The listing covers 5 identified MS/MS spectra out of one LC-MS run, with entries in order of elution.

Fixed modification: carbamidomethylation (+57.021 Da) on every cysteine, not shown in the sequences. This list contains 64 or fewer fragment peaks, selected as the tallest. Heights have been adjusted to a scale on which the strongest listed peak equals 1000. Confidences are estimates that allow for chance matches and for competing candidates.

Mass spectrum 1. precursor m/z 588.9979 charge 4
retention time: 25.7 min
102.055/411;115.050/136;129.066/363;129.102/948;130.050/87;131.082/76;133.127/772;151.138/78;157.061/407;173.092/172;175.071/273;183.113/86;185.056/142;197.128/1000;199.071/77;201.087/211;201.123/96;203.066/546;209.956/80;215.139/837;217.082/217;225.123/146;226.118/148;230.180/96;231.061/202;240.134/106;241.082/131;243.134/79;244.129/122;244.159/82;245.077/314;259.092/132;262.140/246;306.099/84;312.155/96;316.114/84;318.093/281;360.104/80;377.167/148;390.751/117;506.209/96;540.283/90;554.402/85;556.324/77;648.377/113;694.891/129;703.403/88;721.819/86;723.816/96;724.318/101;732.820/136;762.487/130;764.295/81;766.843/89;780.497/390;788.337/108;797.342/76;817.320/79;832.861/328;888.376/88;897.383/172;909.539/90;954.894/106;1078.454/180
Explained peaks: 262.14: y2 | 377.17: y3 | 506.21: y4 | 764.30: y6 | 1078.45: y9 | 732.82: y12^2 | 797.34: y13^2 | 832.86: y14^2 | 897.38: y15^2 | 954.89: y16^2 | 243.13: b2 | 244.13: y2-H2O | 723.82: y12-H2O^2 | 788.34: y13-H2O^2 | 888.38: y15-H2O^2 | 225.12: b2-H2O | 312.16: b3-H2O | 102.06: a1 | 215.14: a2 | 316.11: internal DEA | 318.09: internal SDD | 360.10: internal DDE | 724.32: y12-H2O^2 13C
Possible identities: {"EISDDEAEEEKGEKEEEDKD": "99%"}
Explained intensity: 32%; Observed mass: 2351.962 Da

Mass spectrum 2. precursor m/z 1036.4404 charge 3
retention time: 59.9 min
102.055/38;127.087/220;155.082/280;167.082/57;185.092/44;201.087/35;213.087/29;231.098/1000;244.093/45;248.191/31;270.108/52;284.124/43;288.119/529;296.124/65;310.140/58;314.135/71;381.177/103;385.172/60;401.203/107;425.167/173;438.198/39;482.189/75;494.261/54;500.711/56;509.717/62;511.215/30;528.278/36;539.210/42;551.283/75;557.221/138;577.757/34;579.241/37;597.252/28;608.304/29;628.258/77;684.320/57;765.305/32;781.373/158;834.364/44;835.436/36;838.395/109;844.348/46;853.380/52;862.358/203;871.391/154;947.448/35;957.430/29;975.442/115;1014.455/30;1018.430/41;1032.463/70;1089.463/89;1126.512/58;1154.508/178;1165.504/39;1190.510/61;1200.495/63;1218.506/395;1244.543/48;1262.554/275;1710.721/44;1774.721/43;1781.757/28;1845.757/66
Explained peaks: 231.10: y2 | 288.12: y3 | 401.20: y4 | 684.32: y7 | 781.37: y8 | 838.40: y9 | 1165.50: y12 | 1262.55: y13 | 528.28: b4 | 871.39: b9 | 1018.43: b10 | 509.72: b10^2 | 1089.46: b11 | 1218.51: b12 | 1774.72: b18 | 1845.76: b19 | 213.09: y2-H2O | 270.11: y3-H2O | 1244.54: y13-H2O | 853.38: b9-H2O | 500.71: b10-H2O^2 | 1154.51: b12-CH4SO | 1200.50: b12-H2O | 1710.72: b18-CH4SO | 1781.76: b19-CH4SO | 102.06: a1 | 1190.51: a12 | 127.09: internal GP-CO | 155.08: internal GP | 167.08: internal PS-H2O | 185.09: internal PS | 201.09: internal AE | 244.09: internal AGD | 284.12: internal DAP | 296.12: internal EPS-H2O | 310.14: internal PPD | 314.14: internal EPS | 381.18: internal DAPP | 385.17: internal AEPS | 425.17: internal PPDD | 482.19: internal PPDDG | 494.26: internal PPGEL | 551.28: internal PPGELG | 557.22: internal PSEAGD | 579.24: internal PPDDGP
Possible identities: {"EELRGGGGDM(ox)AEPSEAGDAPPDDGPPGELGPD": "90%"}
Explained intensity: 84%; Observed mass: 3106.299 Da

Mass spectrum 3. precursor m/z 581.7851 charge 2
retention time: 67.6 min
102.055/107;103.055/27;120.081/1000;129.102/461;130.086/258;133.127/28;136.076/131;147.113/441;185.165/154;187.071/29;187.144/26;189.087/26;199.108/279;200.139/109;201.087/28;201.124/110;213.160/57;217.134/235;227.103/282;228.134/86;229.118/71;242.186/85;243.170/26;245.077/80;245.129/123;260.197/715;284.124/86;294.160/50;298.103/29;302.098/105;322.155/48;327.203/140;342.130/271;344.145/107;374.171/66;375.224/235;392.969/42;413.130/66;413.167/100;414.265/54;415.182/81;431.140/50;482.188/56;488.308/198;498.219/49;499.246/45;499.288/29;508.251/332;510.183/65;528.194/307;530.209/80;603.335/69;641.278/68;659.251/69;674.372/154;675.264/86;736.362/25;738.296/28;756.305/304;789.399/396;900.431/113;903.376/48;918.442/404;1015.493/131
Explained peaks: 147.11: y1 | 260.20: y2 | 375.22: y3 | 488.31: y4 | 603.34: y5 | 674.37: y6 | 789.40: y7 | 918.44: y8 | 1015.49: y9 | 508.25: y9^2 | 245.13: b2 | 374.17: b3 | 675.26: b6 | 903.38: b8 | 129.10: y1-H2O | 130.09: y1-NH3 | 242.19: y2-H2O | 243.17: y2-NH3 | 900.43: y8-H2O | 499.25: y9-H2O^2 | 217.13: a2 | 187.07: internal DA | 199.11: internal PE-CO | 201.12: internal DI-CO | 227.10: internal PE | 229.12: internal DI | 245.08: internal ED | 302.10: internal DAD | 342.13: internal PED | 344.15: internal DID | 413.17: internal PEDA | 415.18: internal DADI | 431.14: internal EDAD | 528.19: internal PEDAD | 641.28: internal PEDADI | 102.06: E immonium | 120.08: F immonium
Possible identities: {"FPEDADIDLK": "99%"}
Explained intensity: 80%; Observed mass: 1161.556 Da

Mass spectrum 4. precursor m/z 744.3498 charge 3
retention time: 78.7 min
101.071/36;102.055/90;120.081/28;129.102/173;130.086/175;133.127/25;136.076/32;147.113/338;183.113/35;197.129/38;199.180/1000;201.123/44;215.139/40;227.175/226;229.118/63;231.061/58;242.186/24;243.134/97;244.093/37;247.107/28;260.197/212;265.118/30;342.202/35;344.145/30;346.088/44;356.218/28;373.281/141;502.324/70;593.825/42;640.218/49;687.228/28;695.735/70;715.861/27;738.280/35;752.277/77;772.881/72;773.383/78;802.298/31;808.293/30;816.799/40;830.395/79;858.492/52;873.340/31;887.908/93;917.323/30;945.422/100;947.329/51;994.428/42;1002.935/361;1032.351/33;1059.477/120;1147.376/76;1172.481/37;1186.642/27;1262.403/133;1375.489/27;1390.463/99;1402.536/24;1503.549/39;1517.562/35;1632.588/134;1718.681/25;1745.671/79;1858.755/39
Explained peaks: 147.11: y1 | 260.20: y2 | 373.28: y3 | 502.32: y4 | 858.49: y7 | 1186.64: y10 | 593.83: y10^2 | 715.86: y12^2 | 772.88: y13^2 | 830.40: y14^2 | 887.91: y15^2 | 945.42: y16^2 | 1002.94: y17^2 | 1059.48: y18^2 | 227.18: b2 | 342.20: b3 | 1858.76: b16 | 129.10: y1-H2O | 130.09: y1-NH3 | 242.19: y2-H2O | 994.43: y17-NH3^2 | 199.18: a2 | 201.12: internal LD-CO | 215.14: internal LE-CO | 229.12: internal LD | 231.06: internal DD | 243.13: internal LE | 244.09: internal NE | 344.15: internal LDD | 346.09: internal DDD | 356.22: internal LEL | 101.07: Q immonium | 102.06: E immonium | 773.38: y13^2 13C
Possible identities: {"LLDDDDNEDRGDDQLELIK": "99%"}
Explained intensity: 74%; Observed mass: 2230.028 Da

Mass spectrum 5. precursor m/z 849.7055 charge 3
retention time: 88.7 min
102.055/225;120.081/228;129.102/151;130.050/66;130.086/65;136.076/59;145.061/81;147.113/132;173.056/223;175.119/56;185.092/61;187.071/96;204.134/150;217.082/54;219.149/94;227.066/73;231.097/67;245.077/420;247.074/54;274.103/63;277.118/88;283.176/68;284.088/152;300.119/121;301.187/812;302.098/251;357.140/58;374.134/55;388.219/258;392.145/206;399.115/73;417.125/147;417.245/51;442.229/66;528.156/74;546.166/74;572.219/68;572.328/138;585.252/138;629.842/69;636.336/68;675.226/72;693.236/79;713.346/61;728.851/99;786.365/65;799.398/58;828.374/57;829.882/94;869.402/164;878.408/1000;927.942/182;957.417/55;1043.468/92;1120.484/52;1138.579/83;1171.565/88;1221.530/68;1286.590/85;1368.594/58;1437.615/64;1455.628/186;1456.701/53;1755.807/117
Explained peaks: 147.11: y1 | 204.13: y2 | 301.19: y3 | 388.22: y4 | 636.34: y6 | 799.40: y7 | 1043.47: y9 | 1171.57: y10 | 1286.59: y11 | 1456.70: y13 | 728.85: y13^2 | 786.37: y14^2 | 829.88: y15^2 | 1755.81: y16 | 878.41: y16^2 | 927.94: y17^2 | 173.06: b2 | 302.10: b3 | 417.13: b4 | 546.17: b5 | 693.24: b6 | 129.10: y1-H2O | 130.09: y1-NH3 | 283.18: y3-H2O | 869.40: y16-H2O^2 | 284.09: b3-H2O | 399.12: b4-H2O | 528.16: b5-H2O | 675.23: b6-H2O | 145.06: a2 | 274.10: a3 | 185.09: internal PS | 187.07: internal GE | 217.08: internal ED-CO | 227.07: internal ED-H2O | 245.08: internal ED | 277.12: internal EF | 300.12: internal PSD | 357.14: internal PSDG | 374.13: internal DEF-H2O | 392.15: internal DEF | 585.25: internal PSDGLD | 102.06: E immonium | 120.08: F immonium | 136.08: Y immonium
Possible identities: {"DGEDEFVPSDGLDKDEYTFSPGK": "99%"}
Explained intensity: 83%; Observed mass: 2546.095 Da

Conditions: Source organism: Homo sapiens. Sample conditions: material: T lymphocyte nuclei; extract: TiO2 phosphopeptide enrichment; silac mix: resting vs IL-2 stimulated 5 min. Tandem mass spectra were obtained by HCD.